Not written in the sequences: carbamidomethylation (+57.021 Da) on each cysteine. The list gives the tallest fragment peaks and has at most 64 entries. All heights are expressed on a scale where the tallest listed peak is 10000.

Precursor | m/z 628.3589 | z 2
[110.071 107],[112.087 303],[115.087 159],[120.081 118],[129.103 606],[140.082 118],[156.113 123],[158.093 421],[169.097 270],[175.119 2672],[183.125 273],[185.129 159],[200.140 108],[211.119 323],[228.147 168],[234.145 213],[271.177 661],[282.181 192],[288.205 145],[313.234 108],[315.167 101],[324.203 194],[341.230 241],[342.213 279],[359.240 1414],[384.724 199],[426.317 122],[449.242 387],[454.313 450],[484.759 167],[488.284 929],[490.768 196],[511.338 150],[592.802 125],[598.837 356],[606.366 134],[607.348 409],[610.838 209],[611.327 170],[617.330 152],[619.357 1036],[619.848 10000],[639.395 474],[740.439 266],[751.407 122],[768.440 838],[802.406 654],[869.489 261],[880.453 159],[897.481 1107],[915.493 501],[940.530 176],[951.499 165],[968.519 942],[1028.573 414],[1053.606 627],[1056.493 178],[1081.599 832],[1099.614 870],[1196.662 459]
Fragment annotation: 175.119 [y1], 288.205 [y2], 359.240 [y3], 488.284 [y4], 617.330 [y5], 802.406 [y7], 915.493 [y8], 1028.573 [y9], 1099.614 [y10], 228.147 [b2], 341.230 [b3], 454.313 [b4], 511.338 [b5], 639.395 [b6], 768.440 [b7], 384.724 [b7^2], 897.481 [b8], 449.242 [b8^2], 968.519 [b9], 484.759 [b9^2], 1081.599 [b10], 158.093 [y1-NH3], 271.177 [y2-NH3], 342.213 [y3-NH3], 211.119 [b2-NH3], 324.203 [b3-NH3], 751.407 [b7-NH3], 880.453 [b8-NH3], 951.499 [b9-NH3], 313.234 [a3], 426.317 [a4], 740.439 [a7], 869.489 [a8], 1053.606 [a10], 619.357 [precursor-H2O^2], 619.848 [precursor-NH3^2], 185.129 [internal AI], 112.087 [immonium R-NH3]
Candidates, best first:
* RAILGQEEALR 99%
Formula: C53H94N18O17 | Error: -0.9 ppm | Share of listed intensity explained: 86% | Bond coverage: 10 of 10 | Order not fixed by the main ion series: none

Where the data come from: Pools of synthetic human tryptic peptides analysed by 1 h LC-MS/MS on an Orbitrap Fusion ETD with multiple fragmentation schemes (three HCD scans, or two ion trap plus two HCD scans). Sample details: run type: standard. Fragmentation: HCD. Material: synthetic peptides.